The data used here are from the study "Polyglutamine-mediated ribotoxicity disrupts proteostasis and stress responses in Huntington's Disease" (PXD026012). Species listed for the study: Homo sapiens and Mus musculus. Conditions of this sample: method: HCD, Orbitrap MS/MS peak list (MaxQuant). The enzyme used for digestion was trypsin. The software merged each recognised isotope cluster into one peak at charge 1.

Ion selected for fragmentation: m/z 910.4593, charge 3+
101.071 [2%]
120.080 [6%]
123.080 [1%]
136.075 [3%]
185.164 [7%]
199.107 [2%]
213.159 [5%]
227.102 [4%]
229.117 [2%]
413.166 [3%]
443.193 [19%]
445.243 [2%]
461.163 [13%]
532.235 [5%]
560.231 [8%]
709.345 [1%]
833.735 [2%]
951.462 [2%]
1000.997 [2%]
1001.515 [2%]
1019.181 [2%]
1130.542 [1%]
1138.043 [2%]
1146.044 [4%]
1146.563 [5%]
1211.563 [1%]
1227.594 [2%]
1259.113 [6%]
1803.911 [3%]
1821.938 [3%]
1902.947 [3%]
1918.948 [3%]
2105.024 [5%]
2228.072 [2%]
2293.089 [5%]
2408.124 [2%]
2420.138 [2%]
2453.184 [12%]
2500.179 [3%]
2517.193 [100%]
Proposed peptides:
* IVPEGEWDQFM[+15.9949]ESLREPLPATLR, good, 90%
Mass error: +1.1 ppm | Share of listed intensity explained: 66% | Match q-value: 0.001 | Order not shown by the fragments: I1-V2, G5-E6, Q9-R23
Peak assignments:
- Imm-Q, 101.071
- Imm-F, 120.080
- a2, 185.164
- internal-PE-28, 199.107
- b2, 213.159
- internal-PE, 227.102
- internal-PEGE, 413.166
- y16-17^2+, 951.462
- y19^2+, 1146.044
- y21^2+, 1259.113
- y15, 1803.911
- y16, 1918.948
- y17, 2105.024
- y20, 2420.138
- y21-64, 2453.184
- y21-17, 2500.179
- y21, 2517.193